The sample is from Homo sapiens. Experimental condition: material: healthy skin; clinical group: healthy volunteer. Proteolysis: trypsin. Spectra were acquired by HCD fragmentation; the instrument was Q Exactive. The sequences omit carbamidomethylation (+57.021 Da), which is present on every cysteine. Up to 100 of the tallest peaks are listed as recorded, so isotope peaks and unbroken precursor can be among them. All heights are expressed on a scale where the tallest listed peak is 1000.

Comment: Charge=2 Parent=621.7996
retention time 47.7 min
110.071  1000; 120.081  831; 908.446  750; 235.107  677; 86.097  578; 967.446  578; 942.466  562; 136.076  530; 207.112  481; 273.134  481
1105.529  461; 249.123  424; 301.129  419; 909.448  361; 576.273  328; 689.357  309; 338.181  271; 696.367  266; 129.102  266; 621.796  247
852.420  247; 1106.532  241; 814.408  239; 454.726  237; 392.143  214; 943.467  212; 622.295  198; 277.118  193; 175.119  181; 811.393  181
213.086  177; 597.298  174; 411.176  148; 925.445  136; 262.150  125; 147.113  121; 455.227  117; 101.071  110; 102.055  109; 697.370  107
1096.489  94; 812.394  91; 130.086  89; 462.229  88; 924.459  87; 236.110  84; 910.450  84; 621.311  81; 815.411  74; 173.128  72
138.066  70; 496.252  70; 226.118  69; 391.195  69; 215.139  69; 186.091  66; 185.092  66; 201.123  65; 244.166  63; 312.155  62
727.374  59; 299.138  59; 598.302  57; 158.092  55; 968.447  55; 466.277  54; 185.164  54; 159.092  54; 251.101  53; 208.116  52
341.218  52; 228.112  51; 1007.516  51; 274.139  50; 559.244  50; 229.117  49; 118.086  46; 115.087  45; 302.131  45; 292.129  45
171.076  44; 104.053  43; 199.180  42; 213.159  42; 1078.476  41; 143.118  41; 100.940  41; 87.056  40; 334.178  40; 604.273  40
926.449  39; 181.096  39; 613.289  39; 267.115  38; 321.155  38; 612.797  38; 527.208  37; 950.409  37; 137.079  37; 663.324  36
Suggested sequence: HYQSFLEYR 99%
PTMs: none
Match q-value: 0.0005
Organism: Homo sapiens
Measured neutral mass: 1241.585 Da
Order not shown by the fragments: F5-E7
Annotated peaks:
110.071  imm H
120.081  imm F
235.107  int. SF
86.097  imm L/I
942.466  y7
136.076  imm Y
207.112  int. SF-CO
273.134  a2
1105.529  y8
301.129  b2
338.181  y2
621.796  p++
1106.532  y8 isotope
814.408  y6
943.467  y7 isotope
622.295  p++ isotope
175.119  y1
411.176  b3-H2O
925.445  y7-NH3
101.071  imm Q
102.055  imm E
924.459  y7-H2O
236.110  int. SF isotope
815.411  y6 isotope
727.374  y5
158.092  y1-NH3
208.116  int. SF-CO isotope
274.139  a2 isotope
302.131  b2 isotope
292.129  int. YQ
926.449  y7-NH3 isotope
613.289  p-NH3++
321.155  y2-NH3
612.797  p-H2O++
137.079  imm Y isotope